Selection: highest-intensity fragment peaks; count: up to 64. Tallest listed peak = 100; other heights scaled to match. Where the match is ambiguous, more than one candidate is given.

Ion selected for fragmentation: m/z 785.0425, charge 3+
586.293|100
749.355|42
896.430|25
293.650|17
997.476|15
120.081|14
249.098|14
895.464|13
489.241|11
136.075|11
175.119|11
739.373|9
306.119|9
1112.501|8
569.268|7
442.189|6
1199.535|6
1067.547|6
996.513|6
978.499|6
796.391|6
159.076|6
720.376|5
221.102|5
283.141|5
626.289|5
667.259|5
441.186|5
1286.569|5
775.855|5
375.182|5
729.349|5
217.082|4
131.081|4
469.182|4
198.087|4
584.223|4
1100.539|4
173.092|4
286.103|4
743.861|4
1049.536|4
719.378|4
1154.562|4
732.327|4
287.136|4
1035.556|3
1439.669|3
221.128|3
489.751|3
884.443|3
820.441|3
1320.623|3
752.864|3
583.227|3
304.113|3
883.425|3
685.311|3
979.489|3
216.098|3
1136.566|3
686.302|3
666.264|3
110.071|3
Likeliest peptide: ASGATTHIGVTASSDTFYPGQER
Confidence in the match: 0.99
Next best: n/a
Molecular formula: C100H153N29O37; Theoretical neutral mass: 2352.0982 Da; Explained intensity: 77%; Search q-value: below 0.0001; Residues whose order the peaks leave open: A1-S2, T5-H7, G20-E22
Marked peaks:
m/z 110.071: imm. H
m/z 120.081: imm. F
m/z 131.081: a2
m/z 136.075: imm. Y
m/z 159.076: b2
m/z 173.092: internal AT
m/z 175.119: y1
m/z 198.087: b3-H2O
m/z 216.098: b3
m/z 217.082: internal DT
m/z 283.141: internal PGQ
m/z 286.103: internal SDT-H2O
m/z 287.136: b4
m/z 293.650: y5^2+
m/z 304.113: internal SDT
m/z 375.182: y6^2+
m/z 489.241: y4
m/z 489.751: b11-H2O^2+
m/z 569.268: y5-NH3
m/z 586.293: y5
m/z 626.289: b7
m/z 729.349: b16^2+
m/z 732.327: y6-NH3
m/z 739.373: b8
m/z 749.355: y6
m/z 796.391: b9
m/z 895.464: b10
m/z 896.430: y7
m/z 978.499: b11-H2O
m/z 996.513: b11
m/z 997.476: y8
m/z 1049.536: b12-H2O
m/z 1067.547: b12
m/z 1112.501: y9
m/z 1136.566: b13-H2O
m/z 1199.535: y10
m/z 1286.569: y11
m/z 1439.669: b16-H2O

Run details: The proteins were cleaved with trypsin. The spectra come from Q Exactive, and fragmentation was by HCD.